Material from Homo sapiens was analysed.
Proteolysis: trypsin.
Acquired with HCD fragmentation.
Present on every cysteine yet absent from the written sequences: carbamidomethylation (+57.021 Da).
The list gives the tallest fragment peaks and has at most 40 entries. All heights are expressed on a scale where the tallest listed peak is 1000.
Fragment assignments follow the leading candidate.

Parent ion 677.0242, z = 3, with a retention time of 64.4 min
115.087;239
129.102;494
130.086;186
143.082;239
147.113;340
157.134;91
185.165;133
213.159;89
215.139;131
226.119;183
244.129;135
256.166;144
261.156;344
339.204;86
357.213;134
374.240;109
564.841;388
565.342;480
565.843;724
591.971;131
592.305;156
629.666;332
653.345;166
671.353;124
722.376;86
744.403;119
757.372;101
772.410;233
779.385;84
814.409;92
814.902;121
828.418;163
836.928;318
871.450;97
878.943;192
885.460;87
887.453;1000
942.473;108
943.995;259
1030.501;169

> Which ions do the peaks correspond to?
  115.09 a2+
  129.10 y1-H2O+
  130.09 y1-NH3+
  143.08 b2+
  147.11 y1+
  185.17 internal VL-CO
  213.16 internal VL
  215.14 internal IT
  244.13 y2-NH3+
  256.17 b3+
  261.16 y2+
  339.20 b4-H2O+
  357.21 b4+
  374.24 y3+
  591.97 y15+++
  592.31 y15+++ iso1
  629.67 y16+++
  653.35 y17+++
  671.35 precursor-NH3+++
  772.41 y13++
  828.42 b15++
  836.93 y14++
  878.94 y15-NH3++
  887.45 y15++
  944.00 y16++
  1030.50 y9+

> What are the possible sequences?
AAITETQRKPSEDEVLNK (high, 99%)